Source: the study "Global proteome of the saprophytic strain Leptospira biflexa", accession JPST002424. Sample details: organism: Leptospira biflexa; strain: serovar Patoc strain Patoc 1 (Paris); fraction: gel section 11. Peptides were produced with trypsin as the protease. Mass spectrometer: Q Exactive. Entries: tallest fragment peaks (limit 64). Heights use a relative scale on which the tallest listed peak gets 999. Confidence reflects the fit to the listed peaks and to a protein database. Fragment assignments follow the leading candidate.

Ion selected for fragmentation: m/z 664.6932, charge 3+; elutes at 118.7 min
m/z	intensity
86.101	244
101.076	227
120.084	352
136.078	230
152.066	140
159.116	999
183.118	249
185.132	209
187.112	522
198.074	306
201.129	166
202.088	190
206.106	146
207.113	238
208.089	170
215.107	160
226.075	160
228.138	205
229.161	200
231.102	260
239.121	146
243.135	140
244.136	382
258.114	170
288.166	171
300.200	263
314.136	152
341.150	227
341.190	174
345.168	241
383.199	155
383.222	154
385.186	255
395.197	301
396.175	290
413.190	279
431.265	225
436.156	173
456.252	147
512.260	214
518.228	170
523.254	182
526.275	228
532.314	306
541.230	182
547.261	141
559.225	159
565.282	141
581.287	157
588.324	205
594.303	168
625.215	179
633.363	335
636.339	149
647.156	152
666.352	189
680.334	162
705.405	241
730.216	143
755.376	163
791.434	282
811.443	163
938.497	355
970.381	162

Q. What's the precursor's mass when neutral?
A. 1991.058 Da, the result of (m/z minus 1.00728) times 3.

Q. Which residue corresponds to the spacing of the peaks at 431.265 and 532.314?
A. Between the peaks lies a gap of 101.049, matching threonine (T), for which the residue mass is 101.048.

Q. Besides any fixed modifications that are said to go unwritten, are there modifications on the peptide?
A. Negative.

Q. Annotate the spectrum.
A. y4 at 431.265 | y5 at 532.314 | y6 at 633.363 | y8 at 791.434 | y9 at 938.497 | b2 at 187.112 | b3 at 300.200 | b7 at 811.443 | y2-NH3 at 244.136 | a2 at 159.116 | internal PEW at 413.190 | internal PEWV at 512.260 | internal LPEW at 526.275 | Imm-F at 120.084

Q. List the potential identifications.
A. SVLPEWVSVGFSATTGINK
Estimated probability: 0.98

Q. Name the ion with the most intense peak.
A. Assignment for m/z 159.116: a2, i.e. the first 2 residues (SV), charge 1+, minus CO.

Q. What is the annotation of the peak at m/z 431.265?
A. Peak at m/z 431.265, assigned y4: the last 4 residues (GINK), charge 1+.